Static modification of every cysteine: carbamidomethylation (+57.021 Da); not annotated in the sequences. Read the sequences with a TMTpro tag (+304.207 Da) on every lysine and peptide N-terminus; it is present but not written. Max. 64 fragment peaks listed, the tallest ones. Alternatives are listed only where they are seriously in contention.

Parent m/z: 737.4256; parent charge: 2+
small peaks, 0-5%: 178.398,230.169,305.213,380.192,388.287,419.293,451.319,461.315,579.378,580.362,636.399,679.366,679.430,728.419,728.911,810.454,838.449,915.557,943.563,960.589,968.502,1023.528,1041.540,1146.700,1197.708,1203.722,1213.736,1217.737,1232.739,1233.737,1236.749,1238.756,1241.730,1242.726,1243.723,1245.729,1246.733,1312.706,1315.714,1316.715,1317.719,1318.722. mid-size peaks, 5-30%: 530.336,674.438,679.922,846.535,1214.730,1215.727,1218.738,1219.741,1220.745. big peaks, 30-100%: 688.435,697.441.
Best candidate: RS[+79.9663]PLGQK
Match confidence: high
Modified residues: phosphorylation on S2
Theoretical neutral mass: 1472.8362 Da
Share of listed intensity explained: 48%
Cleavages seen: 5 of 6
Measured neutral mass: 1472.837 Da
Order not shown by the fragments: P3-L4
Peak annotations: 688.435 = parent-H3PO4^2+; 530.336 = b2-H3PO4; 846.535 = y5; 451.319 = y1; 636.399 = y3; 728.911 = parent-NH3^2+; 728.419 = parent-H2O^2+; 305.213 = whole tag; 461.315 = b1; 915.557 = y6-H3PO4; 838.449 = b4; 1023.528 = b6; 810.454 = a4; 579.378 = y2

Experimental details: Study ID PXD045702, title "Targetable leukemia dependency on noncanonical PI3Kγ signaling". The material is from Homo sapiens. The sample: extract: phosphopeptide enrichment (Fe-NTA). The protease here was trypsin. Run on Orbitrap Fusion Lumos, fragmented with HCD.